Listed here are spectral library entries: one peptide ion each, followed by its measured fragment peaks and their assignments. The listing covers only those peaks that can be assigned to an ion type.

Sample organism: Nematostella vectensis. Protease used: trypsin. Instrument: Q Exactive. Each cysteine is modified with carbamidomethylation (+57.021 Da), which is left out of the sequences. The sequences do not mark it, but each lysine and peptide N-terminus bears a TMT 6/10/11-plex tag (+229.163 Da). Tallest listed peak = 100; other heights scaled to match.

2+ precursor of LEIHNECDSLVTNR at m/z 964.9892
472.295[100.00] b2+
230.170[79.15] whole tag
689.392[60.69] y6+
175.118[40.04] y1+
585.379[38.43] b3+
343.253[35.08] b1+
315.258[24.83] a1+
1240.579[21.39] b8+
110.071[18.93] immonium H
722.437[18.37] b4+
444.301[18.10] a2+
1344.593[17.31] y11+
1207.533[16.30] y10+
1309.600[13.68] b9-H2O+
557.384[13.29] a3+
390.208[12.71] y3+
1327.608[11.98] b9+
836.481[11.13] b5+
272.134[10.30] y2-NH3+
112.087[7.78] immonium R-NH3
694.443[7.52] a4+
158.092[7.50] y1-NH3+
1457.678[7.47] y12+
373.182[7.14] y3-NH3+
1093.490[7.01] y9+
289.161[6.86] y2+
489.277[5.64] y4+
1125.555[5.47] b7+
201.123[5.04] internal SL
252.108[5.01] internal HN
216.097[4.88] internal TN
711.846[4.88] b10-H2O++
1190.511[4.81] y10-NH3+
804.419[4.45] y7+
1586.720[4.44] y13+
1327.578[4.39] y11-NH3+
602.360[4.01] y5+
Confidence: 99%

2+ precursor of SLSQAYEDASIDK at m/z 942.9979
230.169[100.00] whole tag
376.274[93.51] y1+
762.452[32.82] y5+
1123.541[30.32] b8+
317.201[29.51] b1+
645.375[28.60] b4+
716.413[27.34] b5+
430.284[24.96] b2+
1509.726[24.33] b12+
491.301[22.96] y2+
879.471[20.63] b6+
136.075[18.77] immonium Y
691.415[16.62] y4+
517.318[15.97] b3+
1169.581[13.52] y8+
877.479[12.19] y6+
1455.700[11.88] y11+
402.289[11.55] a2+
1240.624[11.37] y9+
1006.521[11.18] y7+
1008.517[10.93] b7+
1194.586[10.26] b9+
617.381[8.18] a4+
1281.614[6.13] b10+
1263.605[5.99] b10-H2O+
627.367[5.24] b4-H2O+
Confidence: 99%

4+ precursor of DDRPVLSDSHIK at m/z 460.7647
110.071[100.00] immonium H
1127.586[67.24] b8+
376.275[58.11] y1+
489.358[45.41] y2+
1214.618[28.69] b9+
225.097[15.89] internal SH
230.169[12.72] whole tag
345.196[12.45] b1+
1186.623[11.58] a9+
626.417[10.98] y3+
1196.607[10.13] b9-H2O+
713.448[8.84] y4+
1323.681[8.00] a10+
616.323[7.49] b3+
1351.675[6.30] b10+
197.103[5.40] internal SH-CO
169.133[4.64] internal PV-CO
1012.560[3.47] b7+
795.417[3.37] b5-NH3+
223.155[3.12] internal HI-CO
588.328[3.10] a3+
696.350[2.94] b4-NH3+
1028.591[2.82] y7+
197.128[2.73] internal PV
897.536[2.36] a6+
812.444[2.26] b5+
1333.667[2.18] b10-H2O+
915.507[2.13] y6+
925.528[2.08] b6+
784.449[1.95] a5+
338.181[1.88] internal SHI
984.565[1.66] a7+
112.087[1.63] immonium R-NH3
1495.839[1.61] y11+
251.150[1.58] internal HI
207.087[1.55] internal SH-H2O
359.248[1.55] y1-NH3+
994.549[1.46] b7-H2O+
Confidence: 99%

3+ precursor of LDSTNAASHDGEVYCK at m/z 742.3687
110.071[100.00] immonium H
699.368[45.36] y3+
831.439[42.36] b6+
230.170[34.30] whole tag
536.305[31.93] y2+
902.475[29.76] b7+
760.401[28.42] b5+
989.507[27.27] b8+
984.500[25.95] y6+
1427.656[24.78] b12+
1241.593[23.23] b10+
1099.525[22.89] y7+
798.435[22.56] y4+
376.275[21.57] y1+
458.280[15.30] b2+
253.092[15.05] internal HD
971.497[13.84] b8-H2O+
1236.585[13.11] y8+
1298.613[12.48] b11+
225.098[12.04] internal SH
340.124[8.95] internal SHD
197.103[7.55] internal SH-CO
646.359[7.54] b4+
803.443[6.54] a6+
343.253[6.49] b1+
1323.617[6.05] y9+
439.156[5.86] internal HDGE
1526.722[5.51] b13+
927.478[5.47] y5+
628.349[5.31] b4-H2O+
545.312[5.02] b3+
961.514[4.94] a8+
1098.572[4.89] a9+
1399.652[4.78] a12+
874.481[4.74] a7+
1108.555[4.68] b9-H2O+
411.161[3.86] internal ASHD
1126.567[3.75] b9+
1409.645[3.67] b12-H2O+
315.258[3.65] a1+
1223.581[3.14] b10-H2O+
732.407[2.75] a5+
310.114[2.57] internal HDG
322.113[2.54] internal SHD-H2O
1498.729[2.32] a13+
136.075[2.29] immonium Y
302.098[2.28] internal DGE
Confidence: 99%